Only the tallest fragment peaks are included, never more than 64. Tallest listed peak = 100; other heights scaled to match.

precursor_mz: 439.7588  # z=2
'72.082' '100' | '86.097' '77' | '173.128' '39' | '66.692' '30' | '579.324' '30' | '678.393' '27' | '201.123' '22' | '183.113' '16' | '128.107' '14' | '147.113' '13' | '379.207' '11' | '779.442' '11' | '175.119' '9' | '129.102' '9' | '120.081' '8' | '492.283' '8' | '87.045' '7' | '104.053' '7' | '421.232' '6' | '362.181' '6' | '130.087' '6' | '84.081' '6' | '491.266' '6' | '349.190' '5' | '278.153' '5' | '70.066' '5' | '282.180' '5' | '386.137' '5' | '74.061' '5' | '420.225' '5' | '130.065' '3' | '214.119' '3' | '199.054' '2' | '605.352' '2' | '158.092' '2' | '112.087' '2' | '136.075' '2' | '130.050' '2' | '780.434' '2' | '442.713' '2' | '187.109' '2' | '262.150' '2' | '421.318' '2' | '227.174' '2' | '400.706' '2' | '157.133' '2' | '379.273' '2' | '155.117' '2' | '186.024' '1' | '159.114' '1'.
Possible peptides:
#1 VTVSIFGR, 99%
Chemical formula: C40H67N11O11
Monoisotopic mass: 877.5022 Da
Backbone bonds with an ion: 5 of 7
Source protein: Transcription termination/antitermination protein NusG (nusG, A0A0H3CCY8)
Protein's organism: Caulobacter vibrioides
Precursor neutral mass: 877.503 Da
Peak labels:
'72.082' '100' (immonium V) | '86.097' '77' (immonium L/I) | '173.128' '39' (a2) | '66.692' '30' (unassigned) | '579.324' '30' (y5) | '678.393' '27' (y6) | '201.123' '22' (b2) | '183.113' '16' (b2-H2O) | '128.107' '14' (unassigned) | '147.113' '13' (unassigned) | '379.207' '11' (y3) | '779.442' '11' (y7) | '175.119' '9' (y1) | '129.102' '9' (unassigned) | '120.081' '8' (immonium F) | '492.283' '8' (unassigned) | '87.045' '7' (unassigned) | '104.053' '7' (unassigned) | '421.232' '6' (unassigned) | '362.181' '6' (y3-NH3) | '130.087' '6' (unassigned) | '84.081' '6' (unassigned) | '491.266' '6' (unassigned) | '349.190' '5' (unassigned) | '278.153' '5' (unassigned) | '70.066' '5' (unassigned) | '282.180' '5' (b3-H2O) | '386.137' '5' (unassigned) | '74.061' '5' (immonium T) | '420.225' '5' (unassigned) | '130.065' '3' (unassigned) | '214.119' '3' (unassigned) | '199.054' '2' (unassigned) | '605.352' '2' (unassigned) | '158.092' '2' (y1-NH3) | '112.087' '2' (immonium R-NH3) | '136.075' '2' (unassigned) | '130.050' '2' (unassigned) | '780.434' '2' (unassigned) | '442.713' '2' (unassigned) | '187.109' '2' (internal VS) | '262.150' '2' (unassigned) | '421.318' '2' (unassigned) | '227.174' '2' (unassigned) | '400.706' '2' (unassigned) | '157.133' '2' (unassigned) | '379.273' '2' (unassigned) | '155.117' '2' (unassigned) | '186.024' '1' (unassigned) | '159.114' '1' (internal VS-CO).

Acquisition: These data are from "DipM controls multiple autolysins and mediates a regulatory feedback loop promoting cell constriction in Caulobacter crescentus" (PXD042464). Species: Caulobacter vibrioides. Sample conditions: strain: NA1000 derivative; material: cells; extract: anti-FLAG co-immunoprecipitation after formaldehyde crosslinking. Protease: trypsin. The peptide ions were fragmented by HCD; the mass spectrometer was Q Exactive Plus.